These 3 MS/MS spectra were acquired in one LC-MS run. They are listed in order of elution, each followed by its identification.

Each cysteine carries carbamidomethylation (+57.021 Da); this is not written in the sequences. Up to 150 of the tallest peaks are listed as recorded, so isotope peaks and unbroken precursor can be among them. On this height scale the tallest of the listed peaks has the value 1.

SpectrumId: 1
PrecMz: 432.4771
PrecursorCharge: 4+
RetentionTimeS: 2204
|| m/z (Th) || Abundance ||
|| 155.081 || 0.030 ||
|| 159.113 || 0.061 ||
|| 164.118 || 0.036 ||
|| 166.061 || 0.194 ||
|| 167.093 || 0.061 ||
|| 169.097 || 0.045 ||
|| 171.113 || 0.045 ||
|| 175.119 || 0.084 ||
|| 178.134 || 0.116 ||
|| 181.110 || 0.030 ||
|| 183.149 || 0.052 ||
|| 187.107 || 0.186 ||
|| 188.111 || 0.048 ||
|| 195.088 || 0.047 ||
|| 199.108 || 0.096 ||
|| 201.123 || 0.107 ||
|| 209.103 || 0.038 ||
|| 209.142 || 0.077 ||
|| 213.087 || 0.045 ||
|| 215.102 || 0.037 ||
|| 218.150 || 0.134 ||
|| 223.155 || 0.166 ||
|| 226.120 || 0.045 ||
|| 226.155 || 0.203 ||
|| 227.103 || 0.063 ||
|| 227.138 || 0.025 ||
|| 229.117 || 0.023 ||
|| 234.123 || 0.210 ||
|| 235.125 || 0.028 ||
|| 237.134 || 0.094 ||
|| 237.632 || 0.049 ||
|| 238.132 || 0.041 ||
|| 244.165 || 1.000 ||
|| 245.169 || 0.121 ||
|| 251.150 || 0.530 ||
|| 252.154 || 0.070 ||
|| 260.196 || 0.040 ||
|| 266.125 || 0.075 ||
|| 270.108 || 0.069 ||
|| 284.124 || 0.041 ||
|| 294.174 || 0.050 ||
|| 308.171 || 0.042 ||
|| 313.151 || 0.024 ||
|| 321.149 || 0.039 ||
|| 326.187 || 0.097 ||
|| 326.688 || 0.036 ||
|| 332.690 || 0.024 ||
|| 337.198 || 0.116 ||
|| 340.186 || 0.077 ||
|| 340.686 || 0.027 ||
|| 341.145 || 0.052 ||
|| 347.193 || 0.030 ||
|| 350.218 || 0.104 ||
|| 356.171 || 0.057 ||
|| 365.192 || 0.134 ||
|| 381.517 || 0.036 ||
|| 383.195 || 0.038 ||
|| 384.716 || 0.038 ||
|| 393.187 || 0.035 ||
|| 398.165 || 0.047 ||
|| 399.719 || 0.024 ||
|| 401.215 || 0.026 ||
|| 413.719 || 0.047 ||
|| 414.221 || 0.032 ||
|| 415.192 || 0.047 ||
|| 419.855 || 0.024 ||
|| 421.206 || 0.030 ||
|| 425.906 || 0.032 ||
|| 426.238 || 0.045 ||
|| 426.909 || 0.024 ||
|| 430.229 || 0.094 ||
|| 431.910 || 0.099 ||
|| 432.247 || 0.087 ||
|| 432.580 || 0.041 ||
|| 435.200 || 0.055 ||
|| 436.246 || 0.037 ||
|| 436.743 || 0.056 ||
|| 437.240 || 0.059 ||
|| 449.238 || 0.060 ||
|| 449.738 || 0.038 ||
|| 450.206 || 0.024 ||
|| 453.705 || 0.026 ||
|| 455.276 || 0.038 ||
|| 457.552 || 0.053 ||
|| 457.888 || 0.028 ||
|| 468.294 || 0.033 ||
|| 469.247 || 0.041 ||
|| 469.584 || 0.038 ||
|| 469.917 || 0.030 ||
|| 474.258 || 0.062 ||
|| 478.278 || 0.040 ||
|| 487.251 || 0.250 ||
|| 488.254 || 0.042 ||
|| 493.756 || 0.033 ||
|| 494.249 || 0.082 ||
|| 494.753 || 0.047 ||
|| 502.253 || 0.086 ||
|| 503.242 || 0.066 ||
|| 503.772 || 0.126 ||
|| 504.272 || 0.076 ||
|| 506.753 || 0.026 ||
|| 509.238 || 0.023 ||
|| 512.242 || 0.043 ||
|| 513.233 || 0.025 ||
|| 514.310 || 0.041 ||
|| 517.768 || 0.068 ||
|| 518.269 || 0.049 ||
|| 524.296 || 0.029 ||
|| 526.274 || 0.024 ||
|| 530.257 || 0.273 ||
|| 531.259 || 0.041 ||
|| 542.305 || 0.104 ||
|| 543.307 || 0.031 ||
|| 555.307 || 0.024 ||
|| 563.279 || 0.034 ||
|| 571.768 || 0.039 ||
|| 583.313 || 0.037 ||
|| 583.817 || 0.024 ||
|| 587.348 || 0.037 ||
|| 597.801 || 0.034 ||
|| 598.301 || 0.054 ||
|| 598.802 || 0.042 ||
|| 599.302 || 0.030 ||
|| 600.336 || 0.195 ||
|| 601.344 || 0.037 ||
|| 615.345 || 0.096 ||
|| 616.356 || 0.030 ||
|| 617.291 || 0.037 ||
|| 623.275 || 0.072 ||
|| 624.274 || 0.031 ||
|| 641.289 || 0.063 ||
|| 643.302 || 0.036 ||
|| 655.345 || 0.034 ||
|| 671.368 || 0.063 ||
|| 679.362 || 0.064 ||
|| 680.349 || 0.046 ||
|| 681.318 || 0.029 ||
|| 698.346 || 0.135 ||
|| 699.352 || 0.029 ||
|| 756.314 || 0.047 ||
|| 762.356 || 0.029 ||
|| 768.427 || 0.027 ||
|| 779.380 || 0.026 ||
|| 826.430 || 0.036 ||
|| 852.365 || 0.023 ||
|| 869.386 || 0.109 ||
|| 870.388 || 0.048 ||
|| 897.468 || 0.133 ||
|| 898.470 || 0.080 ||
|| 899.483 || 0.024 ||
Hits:
  LHVAGHPEGNKDIDPK	0.90
Monoisotopic mass: 1725.8798 Da
Precursor mass error: -0.3 ppm
Protein's organism: Ruegeria pomeroyi
Measured neutral mass: 1725.879 Da
Identified fragments:
* 244.17 = y2
* 251.15 = b2
* 350.22 = b3
* 478.28 = b5
* 308.17 = b6²⁺
* 506.75 = b10²⁺
* 226.16 = y2-H2O
* 227.14 = y2-NH3
* 223.16 = a2
* 266.13 = int AGH
* 284.12 = int PEG
* 365.19 = int HVAG
* 398.17 = int PEGN
* 415.19 = int GNKD
* 641.29 = int PEGNKD
* 245.17 = y2 iso1
* 252.15 = b2 iso1
Probably co-isolated: KNGTEPALGPDAK (3+), giving y2 218.15, b4 401.22, y4 430.23, y5 487.25, b5 530.26, y6 600.34, y7 671.37, b7 698.35, y8 768.43, y9 897.47

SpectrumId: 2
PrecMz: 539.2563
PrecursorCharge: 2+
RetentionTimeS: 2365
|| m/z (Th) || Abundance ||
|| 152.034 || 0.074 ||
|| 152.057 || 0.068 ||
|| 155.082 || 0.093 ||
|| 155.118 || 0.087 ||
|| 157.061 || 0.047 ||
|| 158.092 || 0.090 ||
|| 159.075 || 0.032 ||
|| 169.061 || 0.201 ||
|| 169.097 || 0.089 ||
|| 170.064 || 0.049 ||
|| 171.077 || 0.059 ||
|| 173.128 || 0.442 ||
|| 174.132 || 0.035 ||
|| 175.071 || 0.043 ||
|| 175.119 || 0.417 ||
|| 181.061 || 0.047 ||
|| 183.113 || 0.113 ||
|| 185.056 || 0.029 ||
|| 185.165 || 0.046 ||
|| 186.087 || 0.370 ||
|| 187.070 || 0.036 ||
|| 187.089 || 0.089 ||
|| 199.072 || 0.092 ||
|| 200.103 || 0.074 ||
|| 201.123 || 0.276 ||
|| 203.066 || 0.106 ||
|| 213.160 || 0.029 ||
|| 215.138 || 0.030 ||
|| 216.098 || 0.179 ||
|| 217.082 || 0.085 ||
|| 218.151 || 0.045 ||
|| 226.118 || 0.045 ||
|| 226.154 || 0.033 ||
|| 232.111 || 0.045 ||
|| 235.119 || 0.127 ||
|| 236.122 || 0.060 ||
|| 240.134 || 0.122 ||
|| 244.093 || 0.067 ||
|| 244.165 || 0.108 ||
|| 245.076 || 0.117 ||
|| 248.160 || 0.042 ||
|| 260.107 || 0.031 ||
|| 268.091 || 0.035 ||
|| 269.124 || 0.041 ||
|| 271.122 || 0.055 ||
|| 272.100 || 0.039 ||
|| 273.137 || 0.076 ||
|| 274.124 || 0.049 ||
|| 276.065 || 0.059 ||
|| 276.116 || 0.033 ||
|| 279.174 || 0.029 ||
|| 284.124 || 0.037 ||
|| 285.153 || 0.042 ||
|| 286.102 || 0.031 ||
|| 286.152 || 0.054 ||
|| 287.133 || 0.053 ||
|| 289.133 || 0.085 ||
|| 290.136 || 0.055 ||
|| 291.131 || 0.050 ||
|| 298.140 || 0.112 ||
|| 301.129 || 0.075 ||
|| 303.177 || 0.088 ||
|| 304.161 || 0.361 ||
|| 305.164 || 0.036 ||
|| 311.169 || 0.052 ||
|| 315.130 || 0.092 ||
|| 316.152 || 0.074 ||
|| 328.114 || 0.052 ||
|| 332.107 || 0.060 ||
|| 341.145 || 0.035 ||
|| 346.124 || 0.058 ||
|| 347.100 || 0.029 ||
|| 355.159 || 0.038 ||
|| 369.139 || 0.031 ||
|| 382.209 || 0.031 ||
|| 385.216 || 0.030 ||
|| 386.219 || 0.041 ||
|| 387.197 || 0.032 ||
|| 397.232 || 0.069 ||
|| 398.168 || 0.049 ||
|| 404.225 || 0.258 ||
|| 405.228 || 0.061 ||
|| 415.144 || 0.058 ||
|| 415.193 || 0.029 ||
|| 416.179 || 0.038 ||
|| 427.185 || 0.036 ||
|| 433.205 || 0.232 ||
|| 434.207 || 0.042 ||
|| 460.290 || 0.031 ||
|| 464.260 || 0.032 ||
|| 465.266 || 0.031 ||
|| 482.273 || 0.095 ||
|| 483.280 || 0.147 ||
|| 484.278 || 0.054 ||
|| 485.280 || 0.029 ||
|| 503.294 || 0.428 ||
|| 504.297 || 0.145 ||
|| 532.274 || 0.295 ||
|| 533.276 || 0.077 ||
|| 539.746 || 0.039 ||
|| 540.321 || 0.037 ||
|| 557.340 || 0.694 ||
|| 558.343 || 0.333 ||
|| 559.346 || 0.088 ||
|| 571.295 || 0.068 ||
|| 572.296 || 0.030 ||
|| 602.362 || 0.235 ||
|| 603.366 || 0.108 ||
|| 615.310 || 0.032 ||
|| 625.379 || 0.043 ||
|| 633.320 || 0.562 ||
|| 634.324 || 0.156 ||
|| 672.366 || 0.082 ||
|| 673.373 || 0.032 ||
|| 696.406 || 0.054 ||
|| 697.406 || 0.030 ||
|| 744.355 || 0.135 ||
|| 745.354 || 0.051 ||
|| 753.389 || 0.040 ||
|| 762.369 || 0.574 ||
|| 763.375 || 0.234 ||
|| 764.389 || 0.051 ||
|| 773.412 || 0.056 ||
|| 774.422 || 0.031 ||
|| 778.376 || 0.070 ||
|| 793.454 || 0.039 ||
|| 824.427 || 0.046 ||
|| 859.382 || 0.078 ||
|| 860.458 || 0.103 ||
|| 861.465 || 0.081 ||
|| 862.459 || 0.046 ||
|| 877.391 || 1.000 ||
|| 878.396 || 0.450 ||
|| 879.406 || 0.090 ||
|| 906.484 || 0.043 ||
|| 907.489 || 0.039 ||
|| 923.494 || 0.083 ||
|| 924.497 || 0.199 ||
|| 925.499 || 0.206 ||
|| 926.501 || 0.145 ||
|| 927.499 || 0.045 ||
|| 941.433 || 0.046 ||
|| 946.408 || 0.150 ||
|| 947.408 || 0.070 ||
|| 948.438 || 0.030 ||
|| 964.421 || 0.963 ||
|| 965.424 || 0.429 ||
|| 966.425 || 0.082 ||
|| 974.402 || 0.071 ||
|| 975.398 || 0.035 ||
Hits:
  LSDETVEER	0.99
Monoisotopic mass: 1076.4986 Da
Precursor mass error: -0.5 ppm
Protein's organism: Ruegeria pomeroyi
Measured neutral mass: 1076.498 Da
Identified fragments:
* 175.12 = y1
* 304.16 = y2
* 433.21 = y3
* 532.27 = y4
* 633.32 = y5
* 762.37 = y6
* 877.39 = y7
* 964.42 = y8
* 201.12 = b2
* 316.15 = b3
* 158.09 = y1-NH3
* 286.15 = y2-H2O
* 287.13 = y2-NH3
* 415.19 = y3-H2O
* 416.18 = y3-NH3
* 615.31 = y5-H2O
* 744.36 = y6-H2O
* 859.38 = y7-H2O
* 946.41 = y8-H2O
* 183.11 = b2-H2O
* 298.14 = b3-H2O
* 427.19 = b4-H2O
* 173.13 = a2
* 175.07 = int SD-CO
* 185.06 = int SD-H2O
* 203.07 = int SD
* 217.08 = int DE-CO
* 245.08 = int DE
* 328.11 = int DET-H2O
* 332.11 = int SDE
* 346.12 = int DET
* 174.13 = a2 iso1
* 305.16 = y2 iso1
* 434.21 = y3 iso1
* 533.28 = y4 iso1
* 634.32 = y5 iso1
* 745.35 = y6-H2O iso1
* 763.38 = y6 iso1
* 878.40 = y7 iso1
* 879.41 = y7 iso2
* 947.41 = y8-H2O iso1
* 965.42 = y8 iso1
* 966.43 = y8 iso2

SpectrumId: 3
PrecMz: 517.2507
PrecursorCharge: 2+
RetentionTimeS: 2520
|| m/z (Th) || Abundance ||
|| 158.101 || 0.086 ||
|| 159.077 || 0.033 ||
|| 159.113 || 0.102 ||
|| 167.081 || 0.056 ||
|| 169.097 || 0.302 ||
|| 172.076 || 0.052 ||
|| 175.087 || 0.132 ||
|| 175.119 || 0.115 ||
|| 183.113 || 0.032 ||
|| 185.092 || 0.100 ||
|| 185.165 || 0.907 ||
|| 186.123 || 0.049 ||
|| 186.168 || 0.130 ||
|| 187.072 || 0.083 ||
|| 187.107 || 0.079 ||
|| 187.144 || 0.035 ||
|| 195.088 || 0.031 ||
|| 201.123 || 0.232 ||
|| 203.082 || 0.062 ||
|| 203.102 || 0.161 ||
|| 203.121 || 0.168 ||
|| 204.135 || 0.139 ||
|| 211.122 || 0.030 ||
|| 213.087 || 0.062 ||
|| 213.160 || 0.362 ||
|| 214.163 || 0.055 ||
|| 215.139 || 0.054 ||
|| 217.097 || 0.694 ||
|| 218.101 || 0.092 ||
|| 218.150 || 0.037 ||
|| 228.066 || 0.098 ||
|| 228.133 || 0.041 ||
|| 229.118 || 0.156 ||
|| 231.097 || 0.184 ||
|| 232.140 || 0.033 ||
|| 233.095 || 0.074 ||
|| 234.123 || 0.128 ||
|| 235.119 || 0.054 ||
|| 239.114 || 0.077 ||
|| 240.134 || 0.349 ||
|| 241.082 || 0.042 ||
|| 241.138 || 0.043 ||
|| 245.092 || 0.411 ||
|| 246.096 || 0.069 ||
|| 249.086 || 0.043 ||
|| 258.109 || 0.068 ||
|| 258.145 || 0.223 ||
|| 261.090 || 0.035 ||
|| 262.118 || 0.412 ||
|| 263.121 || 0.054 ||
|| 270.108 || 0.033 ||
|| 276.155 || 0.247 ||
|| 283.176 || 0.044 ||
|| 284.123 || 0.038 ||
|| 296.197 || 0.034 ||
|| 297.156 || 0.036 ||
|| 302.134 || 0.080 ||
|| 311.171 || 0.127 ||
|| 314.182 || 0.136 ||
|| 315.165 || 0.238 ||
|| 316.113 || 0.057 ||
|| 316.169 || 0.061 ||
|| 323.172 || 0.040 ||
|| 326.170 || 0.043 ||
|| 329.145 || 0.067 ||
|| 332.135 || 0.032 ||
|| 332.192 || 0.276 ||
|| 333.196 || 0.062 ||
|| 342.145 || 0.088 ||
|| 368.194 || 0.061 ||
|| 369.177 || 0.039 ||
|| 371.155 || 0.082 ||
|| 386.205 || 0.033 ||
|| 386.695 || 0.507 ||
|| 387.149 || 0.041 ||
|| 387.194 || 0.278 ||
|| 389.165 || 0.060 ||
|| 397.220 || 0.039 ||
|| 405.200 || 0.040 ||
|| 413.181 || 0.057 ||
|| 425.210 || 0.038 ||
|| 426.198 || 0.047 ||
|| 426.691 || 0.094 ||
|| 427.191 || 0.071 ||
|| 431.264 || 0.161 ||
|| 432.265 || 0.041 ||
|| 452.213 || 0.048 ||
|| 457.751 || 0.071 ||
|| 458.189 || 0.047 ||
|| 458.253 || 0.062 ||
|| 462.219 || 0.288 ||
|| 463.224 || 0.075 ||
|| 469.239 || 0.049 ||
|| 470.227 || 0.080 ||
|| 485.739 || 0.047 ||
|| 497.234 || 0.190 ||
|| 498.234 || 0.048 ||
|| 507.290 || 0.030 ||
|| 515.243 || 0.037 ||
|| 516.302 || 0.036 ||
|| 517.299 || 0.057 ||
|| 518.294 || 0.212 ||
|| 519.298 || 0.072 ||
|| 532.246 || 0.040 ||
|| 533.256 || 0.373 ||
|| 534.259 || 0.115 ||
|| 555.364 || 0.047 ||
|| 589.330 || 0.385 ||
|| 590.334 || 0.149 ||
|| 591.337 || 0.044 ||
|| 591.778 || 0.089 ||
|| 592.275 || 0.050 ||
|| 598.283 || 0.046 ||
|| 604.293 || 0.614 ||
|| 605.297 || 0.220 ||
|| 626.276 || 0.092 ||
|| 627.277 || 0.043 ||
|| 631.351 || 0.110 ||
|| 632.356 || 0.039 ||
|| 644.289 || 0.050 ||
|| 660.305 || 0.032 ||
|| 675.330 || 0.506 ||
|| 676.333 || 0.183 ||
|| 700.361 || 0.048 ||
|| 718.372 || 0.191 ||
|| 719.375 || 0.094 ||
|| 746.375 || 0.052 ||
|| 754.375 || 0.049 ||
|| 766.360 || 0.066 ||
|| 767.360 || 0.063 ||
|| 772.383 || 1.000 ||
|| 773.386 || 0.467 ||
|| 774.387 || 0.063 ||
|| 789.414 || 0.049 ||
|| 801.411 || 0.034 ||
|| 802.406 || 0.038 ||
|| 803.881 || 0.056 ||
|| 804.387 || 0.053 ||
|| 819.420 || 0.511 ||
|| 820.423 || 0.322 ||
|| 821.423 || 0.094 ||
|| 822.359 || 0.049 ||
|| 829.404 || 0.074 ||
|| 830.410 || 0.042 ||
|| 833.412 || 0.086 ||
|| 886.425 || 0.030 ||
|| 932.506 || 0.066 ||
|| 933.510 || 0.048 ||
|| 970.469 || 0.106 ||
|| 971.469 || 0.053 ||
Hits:
  FNPAAAGEEK	0.99
Monoisotopic mass: 1032.4876 Da
Precursor mass error: -0.8 ppm
Protein's organism: Ruegeria pomeroyi
Measured neutral mass: 1032.487 Da
Identified fragments:
* 276.16 = y2
* 405.20 = y3
* 462.22 = y4
* 533.26 = y5
* 604.29 = y6
* 675.33 = y7
* 772.38 = y8
* 386.70 = y8²⁺
* 886.43 = y9
* 262.12 = b2
* 258.15 = y2-H2O
* 515.24 = y5-H2O
* 754.38 = y8-H2O
* 245.09 = b2-NH3
* 342.15 = b3-NH3
* 413.18 = b4-NH3
* 234.12 = a2
* 240.13 = int PAA
* 258.11 = int AGE
* 311.17 = int PAAA
* 316.11 = int GEE
* 329.15 = int AAGE
* 368.19 = int PAAAG
* 387.15 = int AGEE
* 497.23 = int PAAAGE
* 241.14 = int PAA iso1
* 246.10 = b2-NH3 iso1
* 263.12 = b2 iso1
* 387.19 = y8²⁺ iso1
* 463.22 = y4 iso1
* 498.23 = int PAAAGE iso1
* 534.26 = y5 iso1
* 605.30 = y6 iso1
* 676.33 = y7 iso1
* 773.39 = y8 iso1
* 774.39 = y8 iso2

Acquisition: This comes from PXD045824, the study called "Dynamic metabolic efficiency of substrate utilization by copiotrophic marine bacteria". Organisms in this study: Alteromonas macleodii and Ruegeria pomeroyi DSS-3. Sample details: strain: DSS-3; material: cells; medium: glucose + acetate. The proteins had been digested by trypsin. MS instrument: Orbitrap Fusion.